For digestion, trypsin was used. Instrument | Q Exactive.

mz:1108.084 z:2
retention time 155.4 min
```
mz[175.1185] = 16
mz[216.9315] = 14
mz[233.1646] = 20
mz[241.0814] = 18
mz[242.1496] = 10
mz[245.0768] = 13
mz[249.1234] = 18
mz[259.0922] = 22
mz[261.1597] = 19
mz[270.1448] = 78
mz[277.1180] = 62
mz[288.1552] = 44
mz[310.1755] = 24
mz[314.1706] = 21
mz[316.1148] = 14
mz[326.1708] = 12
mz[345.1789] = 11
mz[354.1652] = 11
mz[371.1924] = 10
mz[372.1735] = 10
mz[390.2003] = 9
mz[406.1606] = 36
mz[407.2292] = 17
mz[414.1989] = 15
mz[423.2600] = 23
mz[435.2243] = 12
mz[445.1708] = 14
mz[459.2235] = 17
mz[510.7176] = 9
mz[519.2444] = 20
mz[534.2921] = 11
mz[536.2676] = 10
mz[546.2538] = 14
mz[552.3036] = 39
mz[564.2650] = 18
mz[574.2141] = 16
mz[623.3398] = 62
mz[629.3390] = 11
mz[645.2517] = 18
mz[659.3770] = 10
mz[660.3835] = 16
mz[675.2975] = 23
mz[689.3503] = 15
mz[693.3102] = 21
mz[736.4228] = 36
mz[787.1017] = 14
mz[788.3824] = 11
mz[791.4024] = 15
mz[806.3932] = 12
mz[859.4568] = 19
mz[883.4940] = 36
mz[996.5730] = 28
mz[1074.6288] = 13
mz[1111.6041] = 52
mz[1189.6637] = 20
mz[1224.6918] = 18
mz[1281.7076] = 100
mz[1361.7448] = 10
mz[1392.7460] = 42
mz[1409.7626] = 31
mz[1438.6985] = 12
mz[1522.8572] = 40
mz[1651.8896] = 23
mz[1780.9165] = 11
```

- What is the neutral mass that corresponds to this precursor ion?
  2214.153 Da, obtained as 2 × (m/z − 1.00728).

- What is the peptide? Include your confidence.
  {"SSLFEELQGLDIFLAELYK": 0.99}

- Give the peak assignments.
  y11 (1281.7076); b3-H2O (270.1448); FE internal (277.1180); y5 (623.3398); y9 (1111.6041); b3 (288.1552); y12-NH3 (1392.7460); y13 (1522.8572); y4 (552.3036); y7 (883.4940); FEE internal (406.1606); y6 (736.4228); y12 (1409.7626); y8 (996.5730); y2 (310.1755); b6-H2O (675.2975); y14 (1651.8896); y3 (423.2600); EE internal (259.0922); b6 (693.3102); LAE internal (314.1706); LF-CO internal (233.1646); LFEE internal (519.2444); LF internal (261.1597); FE-CO internal (249.1234); y10 (1224.6918); b5 (564.2650); EE-H2O internal (241.0814); a4 (407.2292); QGLD internal (414.1989); b5-H2O (546.2538); b7 (806.3932); b4 (435.2243); y15 (1780.9165); b7-H2O (788.3824); y4-H2O (534.2921); EEL-H2O internal (354.1652); a5 (536.2676); EEL internal (372.1735); LQ internal (242.1496); ELQ internal (371.1924); LFE internal (390.2003)

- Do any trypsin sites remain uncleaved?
  Missed cleavages: none.

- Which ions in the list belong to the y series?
  y2, y3, y4, y5, y6, y7, y8, y9, y10, y11, y12, y13, y14 and y15.